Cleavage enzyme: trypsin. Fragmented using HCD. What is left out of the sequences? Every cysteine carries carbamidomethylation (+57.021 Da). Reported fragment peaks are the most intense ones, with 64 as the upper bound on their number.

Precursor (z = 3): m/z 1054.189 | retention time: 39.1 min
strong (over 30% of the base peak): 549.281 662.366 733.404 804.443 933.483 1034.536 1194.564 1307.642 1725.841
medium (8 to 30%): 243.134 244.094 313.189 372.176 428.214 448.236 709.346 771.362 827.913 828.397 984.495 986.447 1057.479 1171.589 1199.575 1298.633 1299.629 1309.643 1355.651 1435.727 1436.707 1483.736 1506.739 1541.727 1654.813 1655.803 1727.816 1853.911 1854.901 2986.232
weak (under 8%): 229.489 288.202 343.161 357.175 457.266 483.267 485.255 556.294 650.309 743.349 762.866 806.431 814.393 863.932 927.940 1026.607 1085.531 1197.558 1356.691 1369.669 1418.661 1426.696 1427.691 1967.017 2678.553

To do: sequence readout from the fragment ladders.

Precursor: m/z 1054.189; charge: 3+; neutral mass: 3159.545 Da.

Beginning at water plus a proton (19.018), read the y ions from the C-terminus:
y2 288.202: +269.184 = a gap (could be L/I + R, in either order)
y3 448.236: +160.034 = C(+57.02)
y4 549.281: +101.045 = T
y5 662.366: +113.085 = L/I
y6 733.404: +71.038 = A
y7 804.443: +71.039 = A
y8 933.483: +129.040 = E
y9 1034.536: +101.053 = T
y10 1194.564: +160.028 = C(+57.02)
y11 1307.642: +113.078 = L/I
y13 1506.739: +199.097 = a gap (could be A + Q, in either order)
Beyond the last y ion, up to the whole peptide (MH+): 1653.81 = a stretch that the mass alone does not identify

The b-ion series, read from the N-terminus, with a start of 1.007 (one proton):
b2 243.134: +242.127 = a gap (could be E + L/I, or K + N, in either order)
b3 372.176: +129.042 = E
b4 485.255: +113.079 = L/I
b5 556.294: +71.039 = A
b? 1199.575: +643.281 = a stretch that the mass alone does not identify
b? 1298.633: +99.058 = V
b? 1355.651: +57.018 = G
b? 1426.696: +71.045 = A
b? 1541.727: +115.031 = D
b? 1654.813: +113.086 = L/I
b? 1725.841: +71.028 = A
b? 1853.911: +128.070 = Q

What the steps support is <242.127>ELA<643.281>VGADLAQLCTEAALTC<269.184>; they leave the rest open. Any L could be I.

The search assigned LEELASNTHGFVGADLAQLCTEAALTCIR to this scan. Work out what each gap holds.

The gap of 242.127 is LE, calculated 242.127.
The gap of 643.281 is SNTHGF, calculated 643.271.
The gap of 269.184 is IR, calculated 269.185.
The whole peptide comes to 3159.533 Da, against 3159.545 measured.

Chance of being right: 0.99
Marked peaks:
243.134	b2+
244.094	GAD internal
288.202	y2+
313.189	LAQ internal
343.161	VGAD internal
357.175	GADL internal
372.176	b3+
428.214	DLAQ internal
448.236	y3+
457.266	a4+
485.255	b4+
549.281	y4+
556.294	b5+
662.366	y5+
709.346	y12-H2O++
733.404	y6+
762.866	b15-NH3++
771.362	b15++
804.443	y7+
827.913	b16++
933.483	y8+
1034.536	y9+
1194.564	y10+
1199.575	b11+
1298.633	b12+
1299.629	b12+ isotope
1307.642	y11+
1355.651	b13+
1418.661	y12-NH3+
1426.696	b14+
1427.691	b14+ isotope
1435.727	y12+
1506.739	y13+
1541.727	b15+
1654.813	b16+
1725.841	b17+
1853.911	b18+
1854.901	b18+ isotope
1967.017	b19+